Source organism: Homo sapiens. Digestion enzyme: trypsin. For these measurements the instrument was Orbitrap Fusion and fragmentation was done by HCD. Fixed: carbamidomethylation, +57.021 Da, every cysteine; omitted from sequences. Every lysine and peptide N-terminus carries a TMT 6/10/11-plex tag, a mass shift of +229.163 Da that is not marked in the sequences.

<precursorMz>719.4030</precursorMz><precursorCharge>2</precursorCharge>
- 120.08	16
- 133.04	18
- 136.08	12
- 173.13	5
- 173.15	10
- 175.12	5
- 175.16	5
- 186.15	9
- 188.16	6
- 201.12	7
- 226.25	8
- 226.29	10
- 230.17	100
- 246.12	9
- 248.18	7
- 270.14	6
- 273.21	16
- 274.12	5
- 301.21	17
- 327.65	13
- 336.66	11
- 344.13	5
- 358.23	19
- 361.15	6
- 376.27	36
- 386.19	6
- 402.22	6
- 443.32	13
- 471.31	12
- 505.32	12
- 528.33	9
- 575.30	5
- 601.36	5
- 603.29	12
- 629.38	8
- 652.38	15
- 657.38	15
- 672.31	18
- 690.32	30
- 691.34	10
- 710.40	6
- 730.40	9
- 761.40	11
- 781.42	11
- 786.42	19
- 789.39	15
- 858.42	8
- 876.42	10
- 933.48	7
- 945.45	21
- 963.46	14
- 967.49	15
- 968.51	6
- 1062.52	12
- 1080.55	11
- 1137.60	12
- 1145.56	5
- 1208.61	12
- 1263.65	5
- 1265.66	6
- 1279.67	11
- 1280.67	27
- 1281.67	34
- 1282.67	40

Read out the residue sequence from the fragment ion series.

Converting the precursor at m/z 719.4030 (2+) to neutral mass gives 1436.791 Da.

y series, read from the C-terminus, starting from water plus a proton (19.018):
y1 376.27: +357.25 = K(+229.16)
y2 505.32: +129.05 = E
y3 652.38: +147.06 = F
y4 781.42: +129.04 = E
y? 967.49: +186.07 = a gap consistent with W, or A + D, or E + G
y? 1137.60: +170.11 = a gap consistent with A + V, or G + L/I
Intact peptide (MH+) less the final y ion: 300.20 = A with the terminal +229.16

b ladder as read from the N-terminus, with a proton (1.007) as the base:
b1 301.21: +300.20 = A with the terminal +229.16
b2 358.23: +57.02 = G
b3 471.31: +113.08 = L/I
b4 528.33: +57.02 = G
b5 657.38: +129.05 = E
b6 786.42: +129.04 = E
b7 933.48: +147.06 = F
b8 1062.52: +129.04 = E
Last b ion to whole peptide (MH+, less water): 357.27 = K(+229.16)

Result: AGLGEEFEK, 1436.792 Da (calculated). The masses do not tell L from I, so that choice is not read from the ladders.

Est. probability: 0.99
Matched peaks:
ion	m/z
y(1)	376.27
y(2)	505.32
y(3)	652.38
y(4)	781.42
y(6)	967.49
y(8)	1137.60
b(1)	301.21
b(2)	358.23
b(3)	471.31
b(4)	528.33
b(5)	657.38
b(6)	786.42
b(7)	933.48
b(8)	1062.52
a(1)	273.21
a(3)	443.32
a(5)	629.38
imm F	120.08
whole tag	230.17